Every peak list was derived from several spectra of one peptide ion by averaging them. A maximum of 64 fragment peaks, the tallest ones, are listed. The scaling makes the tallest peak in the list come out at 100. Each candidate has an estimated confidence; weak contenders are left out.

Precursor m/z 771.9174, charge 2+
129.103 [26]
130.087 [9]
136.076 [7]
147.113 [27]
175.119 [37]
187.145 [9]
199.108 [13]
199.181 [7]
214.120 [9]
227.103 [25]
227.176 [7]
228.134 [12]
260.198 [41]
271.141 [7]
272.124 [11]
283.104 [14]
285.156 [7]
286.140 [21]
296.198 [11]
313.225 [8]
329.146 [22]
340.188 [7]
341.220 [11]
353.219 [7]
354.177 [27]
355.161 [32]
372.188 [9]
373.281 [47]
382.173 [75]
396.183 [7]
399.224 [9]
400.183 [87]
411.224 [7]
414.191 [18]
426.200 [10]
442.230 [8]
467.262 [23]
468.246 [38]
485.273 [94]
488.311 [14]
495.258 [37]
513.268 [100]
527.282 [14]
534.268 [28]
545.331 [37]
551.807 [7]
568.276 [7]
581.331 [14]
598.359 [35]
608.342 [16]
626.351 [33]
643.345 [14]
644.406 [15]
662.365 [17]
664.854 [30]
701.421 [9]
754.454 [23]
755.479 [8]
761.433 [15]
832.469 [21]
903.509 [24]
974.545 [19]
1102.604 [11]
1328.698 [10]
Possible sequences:
1. LTPEQAAAVKPFDR, probability 99%
PTMs: none
Share of listed intensity explained: 16%
Bond coverage: 9 of 13
Species: Escherichia coli
Ions assigned: 175.119 is y1 | 664.854 is y12²⁺ | 534.268 is y4 | 903.509 is y8 | 832.469 is y7 | 974.545 is y9 | 662.365 is y5 | 761.433 is y6 | 1102.604 is y10 | 1328.698 is y12 | 187.145 is a2 | 551.807 is y10²⁺

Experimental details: The sample was obtained from Escherichia coli. The method of fragmentation was HCD.